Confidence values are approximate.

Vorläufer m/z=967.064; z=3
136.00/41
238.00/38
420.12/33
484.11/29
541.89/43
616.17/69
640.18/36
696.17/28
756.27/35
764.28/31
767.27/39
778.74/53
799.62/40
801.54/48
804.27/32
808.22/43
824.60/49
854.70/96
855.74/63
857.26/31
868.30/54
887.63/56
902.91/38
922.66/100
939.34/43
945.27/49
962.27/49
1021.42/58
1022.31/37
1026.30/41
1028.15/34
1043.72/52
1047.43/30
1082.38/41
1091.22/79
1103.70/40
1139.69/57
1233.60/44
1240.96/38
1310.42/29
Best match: HSADAWEM(ox)YGDNYGFLSATSPTM(ox)C(cam)R, probability 90%
Formula: C123H175N33O43S3
Source protein: C-methyltransferase (Tery_2265, Q112T1)
Species: Trichodesmium erythraeum
Measured neutral mass: 2898.170 Da
Order not shown by the fragments: H1-D11, N12-Y13, G14-L16, S20-R25
Peak identities: 136.00 -> immonium Y, 640.18 -> b11++, 767.27 -> y6, 778.74 -> b13++, 868.30 -> y7, 939.34 -> y8, 1026.30 -> y9

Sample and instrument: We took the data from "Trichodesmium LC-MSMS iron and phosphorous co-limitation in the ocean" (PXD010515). Sample origin: Trichodesmium erythraeum IMS101. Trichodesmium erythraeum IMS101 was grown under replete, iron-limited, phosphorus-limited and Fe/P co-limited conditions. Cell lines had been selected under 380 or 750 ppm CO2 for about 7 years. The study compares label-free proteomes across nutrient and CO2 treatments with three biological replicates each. Sample conditions: strain: IMS101. The proteins had been digested by trypsin. The instrument used was Orbitrap Fusion. Fragment masses are of low resolution, good to about 0.5 m/z.